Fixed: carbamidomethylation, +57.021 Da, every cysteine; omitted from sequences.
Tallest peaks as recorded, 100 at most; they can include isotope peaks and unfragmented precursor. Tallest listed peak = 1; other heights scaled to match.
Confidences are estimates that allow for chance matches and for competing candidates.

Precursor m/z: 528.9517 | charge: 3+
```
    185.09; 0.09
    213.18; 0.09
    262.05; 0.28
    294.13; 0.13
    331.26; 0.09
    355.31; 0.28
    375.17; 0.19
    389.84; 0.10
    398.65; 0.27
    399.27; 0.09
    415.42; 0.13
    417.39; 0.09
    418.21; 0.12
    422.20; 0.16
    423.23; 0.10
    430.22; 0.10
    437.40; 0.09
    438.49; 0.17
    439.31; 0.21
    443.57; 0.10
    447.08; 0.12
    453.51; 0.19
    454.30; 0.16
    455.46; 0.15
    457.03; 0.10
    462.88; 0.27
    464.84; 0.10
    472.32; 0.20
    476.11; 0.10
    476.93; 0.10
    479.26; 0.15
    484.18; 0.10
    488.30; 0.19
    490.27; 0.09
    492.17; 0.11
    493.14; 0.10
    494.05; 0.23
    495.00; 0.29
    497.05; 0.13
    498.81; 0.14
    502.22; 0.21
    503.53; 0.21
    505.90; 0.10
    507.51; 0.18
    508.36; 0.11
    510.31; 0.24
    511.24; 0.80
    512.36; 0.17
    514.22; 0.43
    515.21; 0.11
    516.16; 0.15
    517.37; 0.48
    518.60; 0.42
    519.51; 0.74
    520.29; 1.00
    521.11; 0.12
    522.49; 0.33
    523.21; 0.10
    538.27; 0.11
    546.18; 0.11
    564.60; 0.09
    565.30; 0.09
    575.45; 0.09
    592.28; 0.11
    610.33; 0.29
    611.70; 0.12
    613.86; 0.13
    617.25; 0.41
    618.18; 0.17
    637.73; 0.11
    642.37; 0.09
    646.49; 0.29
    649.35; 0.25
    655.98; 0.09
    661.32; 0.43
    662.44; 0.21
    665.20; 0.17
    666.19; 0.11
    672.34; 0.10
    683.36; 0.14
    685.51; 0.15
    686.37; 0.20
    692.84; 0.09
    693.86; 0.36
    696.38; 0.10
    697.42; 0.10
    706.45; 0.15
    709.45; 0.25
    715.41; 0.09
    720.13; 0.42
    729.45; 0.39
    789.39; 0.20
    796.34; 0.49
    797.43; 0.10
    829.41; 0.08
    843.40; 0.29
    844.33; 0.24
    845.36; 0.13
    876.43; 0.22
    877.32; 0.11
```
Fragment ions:
b8 796.34
y5 661.32
y4 514.22
b13²⁺ 720.13
y12²⁺ 693.86
b6 610.33
b12²⁺ 646.49
b7²⁺ 355.31
b9²⁺ 462.88
b8²⁺ 398.65
b7 709.45
y7 876.43
y5 isotope 662.44
y6 789.39
y8²⁺ 488.30
y2 294.13
y7 isotope 877.32
y4 isotope 515.21
b6-H2O 592.28
b8 isotope 797.43
Shortlist: {"KAPVVDVSQFGYFK": 0.99}
Molecular formula: C76H113N17O20; Calculated mass: 1583.8348 Da; Error: -1.0 ppm; Explained intensity: 26%; Cleavages seen: 8 of 13; Observed mass: 1583.833 Da; Residues whose order the peaks leave open: K1-A2, P3-D6, G11-Y12

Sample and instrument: Enzymatic digestion was performed using trypsin. Precursors were fragmented using CID. Fragment masses are of low resolution, good to about 0.5 m/z.